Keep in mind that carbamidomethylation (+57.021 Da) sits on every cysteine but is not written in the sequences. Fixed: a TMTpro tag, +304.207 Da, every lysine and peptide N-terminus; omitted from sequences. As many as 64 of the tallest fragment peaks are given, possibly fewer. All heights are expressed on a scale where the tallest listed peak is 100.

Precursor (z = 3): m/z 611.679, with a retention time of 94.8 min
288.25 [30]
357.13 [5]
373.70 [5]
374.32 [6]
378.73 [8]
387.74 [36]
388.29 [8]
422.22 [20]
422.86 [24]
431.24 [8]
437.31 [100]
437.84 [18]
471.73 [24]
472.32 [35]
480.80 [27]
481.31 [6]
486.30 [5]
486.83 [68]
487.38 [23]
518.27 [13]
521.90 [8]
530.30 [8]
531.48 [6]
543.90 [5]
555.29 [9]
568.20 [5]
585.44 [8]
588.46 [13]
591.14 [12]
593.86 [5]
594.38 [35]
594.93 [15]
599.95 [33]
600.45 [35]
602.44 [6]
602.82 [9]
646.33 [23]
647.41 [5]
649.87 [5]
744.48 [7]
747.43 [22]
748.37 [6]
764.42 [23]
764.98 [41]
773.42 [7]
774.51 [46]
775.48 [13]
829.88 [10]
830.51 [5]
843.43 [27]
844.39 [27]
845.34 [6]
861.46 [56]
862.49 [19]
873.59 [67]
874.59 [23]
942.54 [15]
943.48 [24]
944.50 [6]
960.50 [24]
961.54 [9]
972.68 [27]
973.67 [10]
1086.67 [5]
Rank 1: IIGWVVNTQDDLR (confidence 0.99)
Mods: only the fixed ones
Share of listed intensity explained: 70%
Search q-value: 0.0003
Organism: Streptomyces formicae
Neutral mass: 1832.015 Da
Order taken from the database: I1-G3
Assigned peaks: 288.25: y2 | 374.32: y6++ | 387.74: b4++ | 422.22: y7-H2O++ | 431.24: y7++ | 437.31: b5++ | 471.73: y8-H2O++ | 480.80: y8++ | 486.83: b6++ | 518.27: y4 | 530.30: y9++ | 543.90: b7++ | 585.44: b8-H2O++ | 588.46: b3 | 594.38: b8++ | 646.33: y5 | 647.41: y5 isotope | 747.43: y6 | 748.37: y6 isotope | 764.42: b11-H2O++ | 773.42: b11++ | 774.51: b4 | 775.48: b4 isotope | 829.88: b12++ | 843.43: y7-H2O | 861.46: y7 | 862.49: y7 isotope | 873.59: b5 | 874.59: b5 isotope | 942.54: y8-H2O | 943.48: y8-NH3 | 944.50: y8-NH3 isotope | 960.50: y8 | 961.54: y8 isotope | 972.68: b6 | 973.67: b6 isotope | 1086.67: b7

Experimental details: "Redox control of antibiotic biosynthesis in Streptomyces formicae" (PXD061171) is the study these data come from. Source species: Streptomyces formicae. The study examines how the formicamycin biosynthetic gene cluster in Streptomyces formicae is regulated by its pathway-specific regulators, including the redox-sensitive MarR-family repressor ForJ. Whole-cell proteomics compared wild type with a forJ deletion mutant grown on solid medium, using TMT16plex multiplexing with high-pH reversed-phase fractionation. Proteolytic enzyme: trypsin. Instrument: Orbitrap Eclipse, CID. Fragment masses are of low resolution, good to about 0.5 m/z.